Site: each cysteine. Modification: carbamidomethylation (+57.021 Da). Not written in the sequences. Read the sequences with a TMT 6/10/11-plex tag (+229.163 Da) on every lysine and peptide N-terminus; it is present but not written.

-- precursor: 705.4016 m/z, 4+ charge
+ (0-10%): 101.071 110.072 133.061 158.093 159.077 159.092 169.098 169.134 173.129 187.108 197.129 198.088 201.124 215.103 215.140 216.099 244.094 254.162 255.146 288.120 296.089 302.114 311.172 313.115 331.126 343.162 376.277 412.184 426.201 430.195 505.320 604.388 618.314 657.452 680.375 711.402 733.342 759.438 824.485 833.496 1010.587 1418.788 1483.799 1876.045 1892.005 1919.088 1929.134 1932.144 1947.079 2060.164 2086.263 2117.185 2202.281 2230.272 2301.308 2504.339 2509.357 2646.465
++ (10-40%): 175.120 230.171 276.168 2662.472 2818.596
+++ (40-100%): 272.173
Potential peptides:
- CLDDHKYKQAIGIALETR (firm, 99%)
Mods: only the fixed ones | Chemical formula: C116[13C]12H211N30[15N]3O35S | Monoisotopic mass: 2817.5780 Da | Share of listed intensity explained: 33% | Backbone bonds with an ion: 10 of 17 | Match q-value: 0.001 | Precursor neutral mass: 2817.577 Da | Residues whose order the peaks leave open: C1-D3, H5-Q9, L15-E16
Fragment ions: 175.120: y1; 276.168: y2; 759.438: y7; 2086.263: y14; 618.314: b3; 733.342: b4; 1876.045: b9; 1947.079: b10; 2060.164: b11; 2117.185: b12; 2230.272: b13; 2301.308: b14; 158.093: y1-NH3; 1919.088: a10; 2202.281: a13; 2818.596: parent; 101.071: imm. Q; 110.072: imm. H; 230.171: intact tag

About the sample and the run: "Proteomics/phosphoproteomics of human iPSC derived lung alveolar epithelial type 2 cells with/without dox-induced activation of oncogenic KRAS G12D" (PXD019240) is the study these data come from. This sample is of Homo sapiens origin. Sample conditions: strain: iPSC line with NKX2-1 GFP and SFTPC tdTomato reporters; material: iPSC-derived alveolar epithelial type 2 cells; genotype: doxycycline-inducible KRAS G12D in AAVS1; extract: whole proteome; tmt mix: doxycycline vs vehicle. The protease used was trypsin. Acquisition was done on Q Exactive HF-X. The software merged each recognised isotope cluster into one peak at charge 1.